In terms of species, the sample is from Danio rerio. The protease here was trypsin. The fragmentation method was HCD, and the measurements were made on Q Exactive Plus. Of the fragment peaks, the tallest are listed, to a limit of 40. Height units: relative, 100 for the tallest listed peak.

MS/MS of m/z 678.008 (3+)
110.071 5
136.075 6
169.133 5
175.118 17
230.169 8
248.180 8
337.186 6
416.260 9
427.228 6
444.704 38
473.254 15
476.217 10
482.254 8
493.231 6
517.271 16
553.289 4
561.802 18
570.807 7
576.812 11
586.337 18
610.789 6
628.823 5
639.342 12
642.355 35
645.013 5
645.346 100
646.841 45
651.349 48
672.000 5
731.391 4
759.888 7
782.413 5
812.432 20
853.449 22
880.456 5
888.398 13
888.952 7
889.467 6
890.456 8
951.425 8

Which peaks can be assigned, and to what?
precursor-H3PO4(3+) (645.346), b10-H3PO4(2+) (646.841), y5 (642.355), b5 (812.432), y10-H3PO4(2+) (561.802), b3 (586.337), y1 (175.118), b2 (473.254), b8(2+) (576.812), y3 (416.260), whole tag (230.169), b12-H3PO4(2+) (759.888), y10(2+) (610.789), precursor-H2O(3+) (672.000), b14-H3PO4(2+) (880.456), y7-H3PO4 (782.413), y13-H3PO4(2+) (731.391)

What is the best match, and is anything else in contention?
[TMT6plex]-NELPEPSRAS[Phospho]PELQR
Confidence: 0.98
Could also be: n/a

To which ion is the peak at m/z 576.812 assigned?
That peak, m/z 576.812, is b8(2+): the first 8 residues (NELPEPSR), charge 2+.

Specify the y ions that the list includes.
y1, y3, y5 and y10.